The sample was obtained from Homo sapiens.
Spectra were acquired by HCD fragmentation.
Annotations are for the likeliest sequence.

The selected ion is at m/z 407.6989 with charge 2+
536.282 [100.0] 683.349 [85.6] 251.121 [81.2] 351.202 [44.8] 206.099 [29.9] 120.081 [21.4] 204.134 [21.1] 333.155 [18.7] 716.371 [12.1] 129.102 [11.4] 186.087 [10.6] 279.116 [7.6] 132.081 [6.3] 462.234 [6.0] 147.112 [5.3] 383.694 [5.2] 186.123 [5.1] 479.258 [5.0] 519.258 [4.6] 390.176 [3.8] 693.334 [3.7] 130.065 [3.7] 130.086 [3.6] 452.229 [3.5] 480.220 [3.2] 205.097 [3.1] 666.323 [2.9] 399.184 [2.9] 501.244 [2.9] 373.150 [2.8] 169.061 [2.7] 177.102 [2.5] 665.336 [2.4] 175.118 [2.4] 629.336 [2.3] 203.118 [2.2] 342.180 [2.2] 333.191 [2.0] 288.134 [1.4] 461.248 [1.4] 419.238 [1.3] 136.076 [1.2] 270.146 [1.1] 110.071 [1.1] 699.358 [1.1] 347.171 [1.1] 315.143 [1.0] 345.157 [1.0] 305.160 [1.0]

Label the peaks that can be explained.
y1 147.11
y2 204.13
y3 351.20
y4 479.26
y5 536.28
y6 683.35
y6^2 342.18
b2 279.12
y1-H2O 129.10
y1-NH3 130.09
y2-H2O 186.12
y3-H2O 333.19
y4-H2O 461.25
y4-NH3 462.23
y5-NH3 519.26
y6-NH3 666.32
a2 251.12
p-NH3^2 399.18
internal-FG-CO 177.10
internal-GQ 186.09
internal-FG 205.10
internal-FGQ 333.16
internal-GQFG 390.18
internal-FGQF 480.22
F immonium 120.08

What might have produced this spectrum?
MFGQFGK
Estimated confidence: 0.99
Other contenders: -